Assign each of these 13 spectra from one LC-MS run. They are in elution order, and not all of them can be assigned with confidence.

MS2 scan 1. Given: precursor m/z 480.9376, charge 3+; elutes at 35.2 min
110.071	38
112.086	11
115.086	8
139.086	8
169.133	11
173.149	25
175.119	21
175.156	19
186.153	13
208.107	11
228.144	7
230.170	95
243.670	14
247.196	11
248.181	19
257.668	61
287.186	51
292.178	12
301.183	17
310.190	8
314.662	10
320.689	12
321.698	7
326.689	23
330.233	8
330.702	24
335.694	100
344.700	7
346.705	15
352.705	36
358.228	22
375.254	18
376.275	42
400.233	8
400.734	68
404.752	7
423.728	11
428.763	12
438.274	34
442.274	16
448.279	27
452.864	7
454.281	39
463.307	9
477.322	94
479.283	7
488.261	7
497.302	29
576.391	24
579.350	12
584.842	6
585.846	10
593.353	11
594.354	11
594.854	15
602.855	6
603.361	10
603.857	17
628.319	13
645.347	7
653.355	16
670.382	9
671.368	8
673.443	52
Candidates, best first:
1) [TMT6plex]-QRSS[Phospho]PVTK[TMT6plex] [leaning, 70%]
2) [TMT6plex]-QRS[Phospho]SPVTK[TMT6plex] [doubtful, 25%]
Same sequence; the site is what is uncertain.
Fragment assignments (first sequence):
m/z 335.694: b4-H3PO4^2
m/z 230.170: cleaved tag
m/z 477.322: y2
m/z 257.668: b2^2
m/z 673.443: y4
m/z 376.275: y1
m/z 497.302: b2-NH3
m/z 448.279: precursor-H3PO4^3
m/z 576.391: y3
m/z 358.228: b1
m/z 301.183: b3^2
m/z 292.178: b3-H2O^2
m/z 112.086: imm(R-NH3)
m/z 670.382: b4-H3PO4
m/z 330.233: a1

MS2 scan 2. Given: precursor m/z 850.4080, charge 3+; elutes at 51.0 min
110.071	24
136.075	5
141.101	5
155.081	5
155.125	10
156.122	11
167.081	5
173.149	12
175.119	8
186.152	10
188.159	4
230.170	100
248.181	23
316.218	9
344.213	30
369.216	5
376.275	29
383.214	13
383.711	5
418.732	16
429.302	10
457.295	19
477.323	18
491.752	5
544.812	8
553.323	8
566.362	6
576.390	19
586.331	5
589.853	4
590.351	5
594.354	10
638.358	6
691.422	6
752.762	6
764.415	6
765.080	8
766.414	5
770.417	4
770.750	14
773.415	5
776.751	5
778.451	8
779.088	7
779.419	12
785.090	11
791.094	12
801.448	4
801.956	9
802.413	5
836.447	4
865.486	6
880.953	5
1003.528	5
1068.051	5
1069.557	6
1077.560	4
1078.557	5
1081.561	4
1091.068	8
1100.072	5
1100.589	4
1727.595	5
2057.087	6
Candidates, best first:
1) [TMT6plex]-NIHGNALRTS[Phospho]GSS[Phospho]SSDVTK[TMT6plex] [tentative, 40%]
2) [TMT6plex]-NIHGNALRTS[Phospho]GS[Phospho]SSSDVTK[TMT6plex] [doubtful, 30%]
3) [TMT6plex]-NIHGNALRT[Phospho]SGSS[Phospho]SSDVTK[TMT6plex] [doubtful, 10%]
4) [TMT6plex]-NIHGNALRT[Phospho]SGS[Phospho]SSSDVTK[TMT6plex] [doubtful, 10%]
Same sequence; the site is what is uncertain.
Fragment assignments (first sequence):
m/z 230.170: cleaved tag
m/z 344.213: b1
m/z 376.275: y1
m/z 110.071: imm(H)
m/z 457.295: b2
m/z 576.390: y3
m/z 477.323: y2
m/z 418.732: b6^2
m/z 383.214: b5^2
m/z 429.302: a2
m/z 594.354: b3
m/z 316.218: a1
m/z 778.451: y5
m/z 553.323: b8^2
m/z 544.812: b8-NH3^2
m/z 566.362: a3
m/z 691.422: y4
m/z 865.486: y6
m/z 638.358: b10-H3PO4^2
m/z 1078.557: y9-H3PO4
m/z 836.447: b6

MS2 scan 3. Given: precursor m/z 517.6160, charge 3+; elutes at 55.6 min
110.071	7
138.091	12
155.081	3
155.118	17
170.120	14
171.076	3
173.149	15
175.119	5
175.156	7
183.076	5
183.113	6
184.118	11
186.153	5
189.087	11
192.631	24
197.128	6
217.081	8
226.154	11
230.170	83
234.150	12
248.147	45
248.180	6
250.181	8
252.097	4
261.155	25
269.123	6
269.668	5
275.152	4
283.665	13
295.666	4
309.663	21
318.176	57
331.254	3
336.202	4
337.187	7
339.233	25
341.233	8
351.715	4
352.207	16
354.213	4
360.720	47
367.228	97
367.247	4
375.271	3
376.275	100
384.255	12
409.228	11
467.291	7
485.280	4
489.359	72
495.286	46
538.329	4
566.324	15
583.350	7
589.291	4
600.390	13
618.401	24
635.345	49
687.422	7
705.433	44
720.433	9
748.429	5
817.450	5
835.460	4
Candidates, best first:
1) [TMT6plex]-HQAS[Phospho]ISELK[TMT6plex] [confident, 99%]
Fragment assignments:
m/z 376.275: y1
m/z 367.228: b1
m/z 230.170: cleaved tag
m/z 489.359: y2
m/z 318.176: b4-H3PO4^2
m/z 635.345: b4-H3PO4
m/z 495.286: b2
m/z 248.147: b2^2
m/z 705.433: y4
m/z 339.233: a1
m/z 618.401: y3
m/z 566.324: b3
m/z 283.665: b3^2
m/z 600.390: y3-H2O
m/z 184.118: b1^2
m/z 189.087: internal SE-CO
m/z 217.081: internal SE
m/z 687.422: y4-H2O
m/z 110.071: imm(H)
m/z 467.291: a2
m/z 748.429: b5-H3PO4
m/z 835.460: b6-H3PO4
m/z 538.329: a3
m/z 275.152: b3-NH3^2

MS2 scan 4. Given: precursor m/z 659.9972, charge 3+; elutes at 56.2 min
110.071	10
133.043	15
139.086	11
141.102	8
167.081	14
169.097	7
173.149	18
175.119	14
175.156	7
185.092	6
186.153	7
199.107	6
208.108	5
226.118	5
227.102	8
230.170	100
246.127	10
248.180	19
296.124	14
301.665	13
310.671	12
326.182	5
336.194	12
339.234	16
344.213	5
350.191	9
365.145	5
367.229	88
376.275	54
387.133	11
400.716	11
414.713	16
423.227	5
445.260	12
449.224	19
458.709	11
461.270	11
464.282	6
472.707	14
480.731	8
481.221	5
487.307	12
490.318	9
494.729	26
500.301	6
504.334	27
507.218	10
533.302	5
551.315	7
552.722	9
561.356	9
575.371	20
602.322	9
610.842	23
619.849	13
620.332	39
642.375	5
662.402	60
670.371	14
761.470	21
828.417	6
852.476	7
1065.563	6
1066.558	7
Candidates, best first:
1) [TMT6plex]-HPSS[Phospho]PEC[Carbamidomethyl]LVSAQK[TMT6plex] [fairly confident, 85%]
2) something else [doubtful, 15%]
Fragment assignments:
m/z 230.170: cleaved tag
m/z 367.229: b1
m/z 662.402: y4
m/z 376.275: y1
m/z 620.332: b4-H3PO4
m/z 504.334: y2
m/z 761.470: y5
m/z 575.371: y3
m/z 339.234: a1
m/z 133.043: imm(C(cam))
m/z 472.707: b6^2
m/z 167.081: internal PS-H2O
m/z 310.671: b4-H3PO4^2
m/z 487.307: y2-NH3
m/z 387.133: internal PEC[Carbamidomethyl]
m/z 110.071: imm(H)
m/z 552.722: b7^2
m/z 227.102: internal PE
m/z 551.315: b3
m/z 185.092: internal PS
m/z 464.282: b2
m/z 199.107: internal PE-CO
m/z 533.302: b3-H2O

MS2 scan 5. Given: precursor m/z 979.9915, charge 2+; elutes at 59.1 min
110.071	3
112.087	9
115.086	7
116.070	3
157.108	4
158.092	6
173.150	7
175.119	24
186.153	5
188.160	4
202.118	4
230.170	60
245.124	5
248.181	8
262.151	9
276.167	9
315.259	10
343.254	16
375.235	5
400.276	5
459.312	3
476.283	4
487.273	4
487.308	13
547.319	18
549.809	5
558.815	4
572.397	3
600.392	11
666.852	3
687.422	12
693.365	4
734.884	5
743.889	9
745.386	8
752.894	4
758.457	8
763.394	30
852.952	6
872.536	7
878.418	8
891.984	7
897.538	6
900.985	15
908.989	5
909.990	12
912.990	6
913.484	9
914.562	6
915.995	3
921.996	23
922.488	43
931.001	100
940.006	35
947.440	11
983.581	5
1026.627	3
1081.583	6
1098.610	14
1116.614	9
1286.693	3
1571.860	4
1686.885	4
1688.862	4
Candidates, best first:
1) [TMT6plex]-LGSLSARS[Phospho]DSEATISR [confident, 98%]
Fragment assignments:
m/z 931.001: precursor-H3PO4^2
m/z 230.170: cleaved tag
m/z 763.394: y7
m/z 175.119: y1
m/z 547.319: y5
m/z 343.254: b1
m/z 1098.610: b9-H3PO4
m/z 487.308: b3
m/z 687.422: b5
m/z 600.392: b4
m/z 947.440: y9-H3PO4
m/z 315.259: a1
m/z 112.087: imm(R-NH3)
m/z 743.889: b13-H3PO4^2
m/z 262.151: y2
m/z 878.418: y8
m/z 745.386: y7-H2O
m/z 758.457: b6
m/z 158.092: y1-NH3
m/z 897.538: b7-NH3
m/z 914.562: b7
m/z 245.124: y2-NH3
m/z 400.276: b2
m/z 549.809: b9-H3PO4^2
m/z 983.581: b8-H3PO4
m/z 375.235: y3
m/z 476.283: y4
m/z 157.108: y1-H2O
m/z 693.365: b12-H3PO4^2
m/z 1686.885: b15-H3PO4
m/z 572.397: a4
m/z 459.312: a3

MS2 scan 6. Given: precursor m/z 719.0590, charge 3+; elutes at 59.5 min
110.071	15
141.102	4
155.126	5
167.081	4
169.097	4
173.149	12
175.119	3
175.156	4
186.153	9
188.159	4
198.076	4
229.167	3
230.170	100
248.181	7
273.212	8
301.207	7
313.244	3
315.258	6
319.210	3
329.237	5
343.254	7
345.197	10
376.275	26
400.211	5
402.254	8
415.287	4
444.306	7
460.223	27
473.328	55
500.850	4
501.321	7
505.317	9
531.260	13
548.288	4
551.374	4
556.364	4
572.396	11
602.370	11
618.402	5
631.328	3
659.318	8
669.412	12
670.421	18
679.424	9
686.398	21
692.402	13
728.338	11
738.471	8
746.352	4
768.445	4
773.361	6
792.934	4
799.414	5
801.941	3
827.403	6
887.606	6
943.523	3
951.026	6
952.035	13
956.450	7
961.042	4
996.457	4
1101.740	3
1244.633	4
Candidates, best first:
1) [TMT6plex]-DDAQS[Phospho]VETLGK[TMT6plex]PK[TMT6plex] [confident, 98%]
Fragment assignments:
m/z 230.170: cleaved tag
m/z 473.328: y2
m/z 460.223: b2
m/z 376.275: y1
m/z 686.398: precursor-H3PO4^3
m/z 531.260: b3
m/z 728.338: b5-H3PO4
m/z 345.197: b1
m/z 659.318: b4
m/z 444.306: y4^2
m/z 956.450: b7-H3PO4
m/z 887.606: y4
m/z 827.403: b6-H3PO4
m/z 551.374: y6^2
m/z 792.934: b11-H3PO4^2
m/z 500.850: y5^2
m/z 631.328: a4
m/z 1101.740: y6

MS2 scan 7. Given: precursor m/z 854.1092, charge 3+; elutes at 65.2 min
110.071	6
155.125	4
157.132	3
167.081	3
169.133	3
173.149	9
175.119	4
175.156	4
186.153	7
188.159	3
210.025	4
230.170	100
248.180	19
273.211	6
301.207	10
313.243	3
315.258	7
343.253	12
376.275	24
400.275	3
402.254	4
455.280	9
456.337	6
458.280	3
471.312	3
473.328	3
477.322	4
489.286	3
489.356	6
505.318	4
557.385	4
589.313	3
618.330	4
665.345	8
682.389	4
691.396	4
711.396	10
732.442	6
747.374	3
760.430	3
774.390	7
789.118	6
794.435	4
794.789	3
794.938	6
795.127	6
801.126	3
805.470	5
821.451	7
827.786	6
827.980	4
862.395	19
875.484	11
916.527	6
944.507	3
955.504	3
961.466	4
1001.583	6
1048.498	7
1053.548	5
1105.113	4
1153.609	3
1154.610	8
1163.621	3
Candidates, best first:
1) [TMT6plex]-ATSEEDVSIK[TMT6plex]S[Phospho]PIC[Carbamidomethyl]EK[TMT6plex] [confident, 99%]
Fragment assignments:
m/z 230.170: cleaved tag
m/z 376.275: y1
m/z 862.395: b6
m/z 875.484: y5
m/z 301.207: b1
m/z 665.345: y3
m/z 1048.498: b8
m/z 821.451: precursor-H3PO4^3
m/z 273.211: a1
m/z 794.938: b11-H3PO4^2+i
m/z 505.318: y2
m/z 618.330: b4
m/z 961.466: b7
m/z 794.435: b11-H3PO4^2
m/z 402.254: b2
m/z 944.507: y6-H3PO4
m/z 747.374: b5
m/z 489.286: b3

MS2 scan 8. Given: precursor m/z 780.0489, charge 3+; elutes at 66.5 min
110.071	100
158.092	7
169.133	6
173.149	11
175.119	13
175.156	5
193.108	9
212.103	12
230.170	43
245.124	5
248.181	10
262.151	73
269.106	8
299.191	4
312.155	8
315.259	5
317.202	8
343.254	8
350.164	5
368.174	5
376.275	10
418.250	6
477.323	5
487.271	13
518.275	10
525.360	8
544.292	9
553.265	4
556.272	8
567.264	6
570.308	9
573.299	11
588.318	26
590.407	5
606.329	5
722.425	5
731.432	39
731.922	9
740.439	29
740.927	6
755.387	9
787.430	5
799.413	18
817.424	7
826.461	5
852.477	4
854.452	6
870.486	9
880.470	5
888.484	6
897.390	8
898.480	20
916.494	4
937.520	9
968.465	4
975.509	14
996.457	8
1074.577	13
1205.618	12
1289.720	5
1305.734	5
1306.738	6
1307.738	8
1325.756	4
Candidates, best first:
1) [TMT6plex]-STS[Phospho]TPNVHMVSTTLPVDSR [tentative, 55%]
2) [TMT6plex]-STST[Phospho]PNVHMVSTTLPVDSR [tentative, 45%]
Same sequence; the site is what is uncertain.
Fragment assignments (first sequence):
m/z 110.071: imm(H)
m/z 262.151: y2
m/z 230.170: cleaved tag
m/z 588.318: b4-H3PO4
m/z 898.480: b7-H3PO4
m/z 799.413: b6-H3PO4
m/z 975.509: y9
m/z 487.271: b3-H3PO4
m/z 1074.577: y10
m/z 175.119: y1
m/z 212.103: internal PN
m/z 1205.618: y11
m/z 573.299: y5
m/z 518.275: b8-H3PO4^2
m/z 556.272: y5-NH3
m/z 317.202: b1
m/z 312.155: internal PVD
m/z 269.106: internal HM
m/z 897.390: b6
m/z 996.457: b7
m/z 158.092: y1-NH3
m/z 567.264: b8^2
m/z 418.250: b2
m/z 888.484: y8
m/z 787.430: y7
m/z 245.124: y2-NH3
m/z 368.174: internal VHM
m/z 968.465: a7

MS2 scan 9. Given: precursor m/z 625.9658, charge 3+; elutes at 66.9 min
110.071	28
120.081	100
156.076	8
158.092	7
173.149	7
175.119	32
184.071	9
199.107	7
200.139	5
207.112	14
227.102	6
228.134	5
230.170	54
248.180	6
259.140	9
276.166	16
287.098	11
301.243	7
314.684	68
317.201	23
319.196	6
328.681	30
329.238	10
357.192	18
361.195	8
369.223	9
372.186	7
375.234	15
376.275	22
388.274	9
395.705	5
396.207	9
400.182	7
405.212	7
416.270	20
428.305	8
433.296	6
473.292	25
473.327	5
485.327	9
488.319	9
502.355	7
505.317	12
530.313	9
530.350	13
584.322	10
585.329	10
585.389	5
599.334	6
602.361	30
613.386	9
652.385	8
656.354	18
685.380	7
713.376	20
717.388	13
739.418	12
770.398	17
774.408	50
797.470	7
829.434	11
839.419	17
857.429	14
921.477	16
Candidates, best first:
1) [TMT6plex]-SVGGS[Phospho]GGGSFGDNLVTR [confident, 99%]
Fragment assignments:
m/z 120.081: imm(F)
m/z 230.170: cleaved tag
m/z 774.408: y7
m/z 175.119: y1
m/z 602.361: y5
m/z 473.292: b3
m/z 317.201: b1
m/z 713.376: b7-H3PO4
m/z 416.270: b2
m/z 656.354: b6-H3PO4
m/z 770.398: b8-H3PO4
m/z 276.166: y2
m/z 921.477: y8
m/z 375.234: y3
m/z 857.429: b9-H3PO4
m/z 717.388: y6
m/z 287.098: internal GDN
m/z 585.329: y5-NH3
m/z 530.313: b4
m/z 388.274: a2
m/z 259.140: y2-NH3
m/z 488.319: y4
m/z 158.092: y1-NH3
m/z 400.182: internal GDNL
m/z 599.334: b5-H3PO4
m/z 228.134: internal NL
m/z 200.139: internal NL-CO

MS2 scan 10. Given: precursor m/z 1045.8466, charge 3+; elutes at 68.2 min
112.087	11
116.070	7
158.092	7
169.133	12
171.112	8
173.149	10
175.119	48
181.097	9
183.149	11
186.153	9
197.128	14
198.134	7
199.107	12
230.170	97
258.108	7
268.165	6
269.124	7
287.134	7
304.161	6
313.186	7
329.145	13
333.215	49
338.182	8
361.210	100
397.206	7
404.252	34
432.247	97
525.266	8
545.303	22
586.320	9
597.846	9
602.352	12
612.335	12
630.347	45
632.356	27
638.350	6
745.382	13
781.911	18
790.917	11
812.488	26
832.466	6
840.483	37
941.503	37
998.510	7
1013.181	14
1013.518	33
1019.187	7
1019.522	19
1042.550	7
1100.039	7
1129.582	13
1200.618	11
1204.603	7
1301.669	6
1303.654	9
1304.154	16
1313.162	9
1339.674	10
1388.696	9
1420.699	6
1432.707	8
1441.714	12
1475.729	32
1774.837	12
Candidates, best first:
1) [TMT6plex]-MAPTPIPTRS[Phospho]PSDSSTASTPVAEQIER [confident, 98%]
Fragment assignments:
m/z 361.210: b1
m/z 230.170: cleaved tag
m/z 432.247: b2
m/z 333.215: a1
m/z 175.119: y1
m/z 630.347: b4
m/z 941.503: y8
m/z 840.483: b6
m/z 404.252: a2
m/z 1013.518: precursor-H3PO4^3+i
m/z 1475.729: y14
m/z 632.356: b10-H3PO4^2
m/z 812.488: a6
m/z 545.303: y4
m/z 781.911: b13-H3PO4^2
m/z 1304.154: y25-H3PO4^2+i
m/z 197.128: internal PV
m/z 1013.181: precursor-H3PO4^3
m/z 329.145: internal AEQ
m/z 1129.582: y10
m/z 745.382: y6
m/z 169.133: internal PV-CO
m/z 602.352: a4
m/z 612.335: b4-H2O
m/z 1774.837: y17
m/z 1441.714: b11-NH3
m/z 199.107: internal PT
m/z 1200.618: y11
m/z 112.087: imm(R-NH3)
m/z 181.097: internal PT-H2O
m/z 1303.654: y25-H3PO4^2
m/z 597.846: b9^2
m/z 1388.696: y13
m/z 171.112: internal VA
m/z 525.266: internal PVAEQ
m/z 1042.550: y9
m/z 397.206: internal PVAE
m/z 158.092: y1-NH3
m/z 287.134: y2-NH3
m/z 998.510: b18-H3PO4^2
m/z 1204.603: y23-H3PO4^2
m/z 258.108: internal EQ
m/z 268.165: internal PVA
m/z 1301.669: y12
m/z 638.350: internal PVAEQI
m/z 304.161: y2

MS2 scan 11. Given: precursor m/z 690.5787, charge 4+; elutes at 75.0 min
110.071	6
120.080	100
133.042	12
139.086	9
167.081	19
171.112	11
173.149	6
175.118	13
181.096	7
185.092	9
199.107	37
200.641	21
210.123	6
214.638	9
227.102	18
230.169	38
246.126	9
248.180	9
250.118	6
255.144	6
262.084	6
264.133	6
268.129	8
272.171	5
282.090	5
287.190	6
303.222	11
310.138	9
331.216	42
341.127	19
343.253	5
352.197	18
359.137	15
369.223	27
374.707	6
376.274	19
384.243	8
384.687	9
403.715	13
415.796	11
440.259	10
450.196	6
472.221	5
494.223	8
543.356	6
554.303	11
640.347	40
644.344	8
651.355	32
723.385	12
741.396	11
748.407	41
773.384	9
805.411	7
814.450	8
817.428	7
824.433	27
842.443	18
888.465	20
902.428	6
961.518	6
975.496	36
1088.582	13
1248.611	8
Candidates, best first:
1) [TMT6plex]-TPPDTTFPEPTC[Carbamidomethyl]LSAS[Phospho]PPNAPPR [confident, 99%]
Fragment assignments:
m/z 120.080: imm(F)
m/z 331.216: b1
m/z 748.407: y7
m/z 640.347: b4
m/z 230.169: cleaved tag
m/z 199.107: internal PT
m/z 975.496: y10-H3PO4
m/z 651.355: y6
m/z 369.223: y3
m/z 824.433: b6-H2O
m/z 888.465: y9-H3PO4
m/z 341.127: internal PTC[Carbamidomethyl]-H2O
m/z 842.443: b6
m/z 352.197: y3-NH3
m/z 227.102: internal PE
m/z 359.137: internal PTC[Carbamidomethyl]
m/z 1088.582: y11-H3PO4
m/z 175.118: y1
m/z 133.042: imm(C(cam))
m/z 723.385: b5-H2O
m/z 741.396: b5
m/z 554.303: y5
m/z 171.112: internal PT-CO
m/z 303.222: a1
m/z 440.259: y4
m/z 310.138: internal PPD
m/z 1248.611: y12-H3PO4
m/z 814.450: a6
m/z 817.428: y8-H3PO4
m/z 181.096: internal PT-H2O
m/z 374.707: y7^2
m/z 262.084: internal TC[Carbamidomethyl]
m/z 255.144: y2-NH3
m/z 472.221: internal PTC[Carbamidomethyl]L
m/z 272.171: y2

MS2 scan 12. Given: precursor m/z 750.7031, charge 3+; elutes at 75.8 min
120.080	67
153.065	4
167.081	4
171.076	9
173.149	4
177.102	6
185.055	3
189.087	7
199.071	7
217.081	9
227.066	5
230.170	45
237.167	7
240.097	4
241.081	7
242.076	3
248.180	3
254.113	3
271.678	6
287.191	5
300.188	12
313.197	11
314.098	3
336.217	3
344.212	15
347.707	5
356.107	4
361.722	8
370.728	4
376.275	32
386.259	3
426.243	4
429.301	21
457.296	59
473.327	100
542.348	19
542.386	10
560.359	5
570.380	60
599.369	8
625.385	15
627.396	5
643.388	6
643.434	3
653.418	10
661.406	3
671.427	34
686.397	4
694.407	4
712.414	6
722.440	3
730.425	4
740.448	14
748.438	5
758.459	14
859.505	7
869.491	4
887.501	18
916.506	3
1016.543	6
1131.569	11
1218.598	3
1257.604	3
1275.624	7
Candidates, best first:
1) [TMT6plex]-GGLLTSEEDSGFS[Phospho]TSPK[TMT6plex] [tentative, 45%]
2) [TMT6plex]-GGLLTSEEDSGFSTS[Phospho]PK[TMT6plex] [doubtful, 25%]
3) [TMT6plex]-GGLLTSEEDS[Phospho]GFSTSPK[TMT6plex] [doubtful, 25%]
Same sequence; the site is what is uncertain.
Fragment assignments (first sequence):
m/z 473.327: y2
m/z 120.080: imm(F)
m/z 570.380: b4
m/z 457.296: b3
m/z 230.170: cleaved tag
m/z 671.427: b5
m/z 376.275: y1
m/z 429.301: a3
m/z 542.348: y3-H2O
m/z 887.501: b7
m/z 344.212: b2
m/z 758.459: b6
m/z 740.448: b6-H2O
m/z 1131.569: b9
m/z 542.386: a4
m/z 653.418: b5-H2O
m/z 217.081: internal SE
m/z 171.076: internal TS-H2O
m/z 199.071: internal SE-H2O
m/z 237.167: y2^2
m/z 1275.624: b11
m/z 189.087: internal TS
m/z 859.505: a7
m/z 1016.543: b8
m/z 271.678: y3-H2O^2
m/z 560.359: y3
m/z 287.191: b1
m/z 869.491: b7-H2O
m/z 730.425: y5-H3PO4
m/z 1218.598: b10
m/z 661.406: y4
m/z 1257.604: b11-H2O
m/z 643.434: a5

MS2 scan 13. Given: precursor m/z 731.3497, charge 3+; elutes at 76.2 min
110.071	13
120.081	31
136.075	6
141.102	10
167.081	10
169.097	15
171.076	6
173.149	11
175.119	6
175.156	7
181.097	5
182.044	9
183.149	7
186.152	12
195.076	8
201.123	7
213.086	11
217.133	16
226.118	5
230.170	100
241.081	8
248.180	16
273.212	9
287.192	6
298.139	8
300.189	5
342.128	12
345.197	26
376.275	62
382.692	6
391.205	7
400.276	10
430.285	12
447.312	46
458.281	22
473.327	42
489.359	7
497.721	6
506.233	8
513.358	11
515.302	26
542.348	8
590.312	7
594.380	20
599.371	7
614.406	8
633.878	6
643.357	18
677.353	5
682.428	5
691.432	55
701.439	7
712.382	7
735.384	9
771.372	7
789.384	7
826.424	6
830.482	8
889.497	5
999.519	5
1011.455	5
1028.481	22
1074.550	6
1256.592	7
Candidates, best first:
1) [TMT6plex]-DLGQS[Phospho]NSDLDM[Oxidation]PFAK[TMT6plex] [leaning, 75%]
2) [TMT6plex]-DLGQSNS[Phospho]DLDM[Oxidation]PFAK[TMT6plex] [doubtful, 25%]
Same sequence; the site is what is uncertain.
Fragment assignments (first sequence):
m/z 230.170: cleaved tag
m/z 376.275: y1
m/z 691.432: y4
m/z 447.312: y2
m/z 120.081: imm(F)
m/z 345.197: b1
m/z 515.302: b3
m/z 458.281: b2
m/z 1028.481: b8-H3PO4
m/z 594.380: y3
m/z 643.357: b4
m/z 430.285: a2
m/z 712.382: b5-H3PO4
m/z 1256.592: b10-H3PO4
m/z 826.424: b6-H3PO4
m/z 889.497: y6-CH4SO

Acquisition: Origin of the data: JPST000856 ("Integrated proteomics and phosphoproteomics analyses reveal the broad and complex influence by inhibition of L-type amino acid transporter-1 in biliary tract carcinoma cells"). Sample species: Homo sapiens. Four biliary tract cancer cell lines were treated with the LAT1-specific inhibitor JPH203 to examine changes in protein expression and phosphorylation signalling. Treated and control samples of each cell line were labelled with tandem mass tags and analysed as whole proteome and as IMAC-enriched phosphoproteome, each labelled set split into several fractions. Sample details: strain: HuCCT1; material: biliary tract cancer cells; extract: IMAC phosphopeptide enrichment. Protease used: trypsin. MS used: Q Exactive.